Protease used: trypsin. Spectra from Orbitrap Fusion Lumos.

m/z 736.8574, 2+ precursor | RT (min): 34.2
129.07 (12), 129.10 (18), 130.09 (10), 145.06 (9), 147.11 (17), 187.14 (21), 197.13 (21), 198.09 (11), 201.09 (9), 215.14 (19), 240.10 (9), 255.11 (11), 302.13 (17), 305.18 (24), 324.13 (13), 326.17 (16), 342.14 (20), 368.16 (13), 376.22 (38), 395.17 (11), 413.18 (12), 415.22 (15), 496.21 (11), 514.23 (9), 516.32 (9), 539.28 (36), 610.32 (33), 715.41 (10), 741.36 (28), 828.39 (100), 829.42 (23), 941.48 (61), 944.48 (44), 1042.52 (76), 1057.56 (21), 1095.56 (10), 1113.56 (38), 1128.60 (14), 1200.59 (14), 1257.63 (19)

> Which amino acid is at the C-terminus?
Lysine (K).

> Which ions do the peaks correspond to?
129.07 = b_2, 129.10 = y_1-H2O, 130.09 = y_1-NH3, 145.06 = internal GS, 147.11 = y_1, 187.14 = internal TL-CO, 197.13 = internal TL-H2O, 198.09 = b_3-H2O, 215.14 = internal TL, 255.11 = b_4-H2O, 305.18 = y_3, 342.14 = b_5-H2O, 376.22 = y_4, 413.18 = b_6-H2O, 514.23 = b_7-H2O, 539.28 = y_5, 610.32 = y_6, 741.36 = y_7, 828.39 = y_8, 941.48 = y_9, 1042.52 = y_10, 1095.56 = y_11-H2O, 1113.56 = y_11, 1200.59 = y_12

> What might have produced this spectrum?
AGSGSATLSMAYAGTK
Estimated confidence: confident

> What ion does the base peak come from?
m/z 828.39 is labelled y_8, which refers to the last 8 residues (SMAYAGTK), charge 1+.